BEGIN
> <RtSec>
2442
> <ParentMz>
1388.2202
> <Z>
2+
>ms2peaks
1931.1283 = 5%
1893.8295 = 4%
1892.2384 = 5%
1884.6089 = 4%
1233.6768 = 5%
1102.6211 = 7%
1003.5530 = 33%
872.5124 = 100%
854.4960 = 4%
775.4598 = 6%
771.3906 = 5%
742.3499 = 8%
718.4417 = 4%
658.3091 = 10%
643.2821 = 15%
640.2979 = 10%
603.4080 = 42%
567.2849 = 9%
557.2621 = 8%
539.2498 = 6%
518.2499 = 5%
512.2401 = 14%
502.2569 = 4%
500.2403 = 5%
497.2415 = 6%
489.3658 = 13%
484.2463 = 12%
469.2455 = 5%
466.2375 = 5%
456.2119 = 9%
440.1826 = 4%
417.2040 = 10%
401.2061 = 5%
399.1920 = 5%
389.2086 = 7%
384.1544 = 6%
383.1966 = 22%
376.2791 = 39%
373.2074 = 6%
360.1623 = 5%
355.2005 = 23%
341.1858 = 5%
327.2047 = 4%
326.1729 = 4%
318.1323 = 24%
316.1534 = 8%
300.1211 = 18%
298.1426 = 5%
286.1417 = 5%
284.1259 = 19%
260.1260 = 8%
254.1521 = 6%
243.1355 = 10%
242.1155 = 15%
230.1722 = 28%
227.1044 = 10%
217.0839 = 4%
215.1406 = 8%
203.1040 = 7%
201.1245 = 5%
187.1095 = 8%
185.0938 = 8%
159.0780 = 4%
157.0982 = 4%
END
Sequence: TTDVTGTIELPEGVEMVMPGDNIK[TMT6plex] [very high]
Mods: a TMT 6/10/11-plex tag on K24; Molecular formula: C116[13C]4H200N27[15N]O42S2; Calculated monoisotopic mass: 2774.3921 Da; Mass error: +12.2 ppm; Explained intensity: 80%; Backbone bonds with an ion: 13 of 23; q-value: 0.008; Neutral mass: 2774.426 Da
Assignments:
  376.2791 y1
  489.3658 y2
  603.4080 y3
  718.4417 y4
  775.4598 y5
  872.5124 y6
  1003.5530 y7
  1102.6211 y8
  1233.6768 y9
  203.1040 b2
  318.1323 b3
  417.2040 b4
  518.2499 b5
  854.4960 y6-H2O
  185.0938 b2-H2O
  300.1211 b3-H2O
  399.1920 b4-H2O
  500.2403 b5-H2O
  557.2621 b6-H2O
  658.3091 b7-H2O
  771.3906 b8-H2O
  389.2086 a4
  157.0982 int(GV)
  159.0780 int(TG)
  201.1245 int(VT)
  215.1406 int(TI)
  217.0839 int(TD)
  227.1044 int(PE)
  242.1155 int(TGT-H2O)
  243.1355 int(IE)
  260.1260 int(TGT)
  284.1259 int(PEG)
  286.1417 int(EGV)
  298.1426 int(TDV-H2O)
  316.1534 int(TDV)
  360.1623 int(VEM)
  383.1966 int(PEGV)
  384.1544 int(PGDN)
  401.2061 int(GTIE)
  497.2415 int(PGDNI)
  512.2401 int(PEGVE)
  643.2821 int(PEGVEM)
  230.1722 tag ion

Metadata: enzyme=trypsin. Fragmentation used: HCD.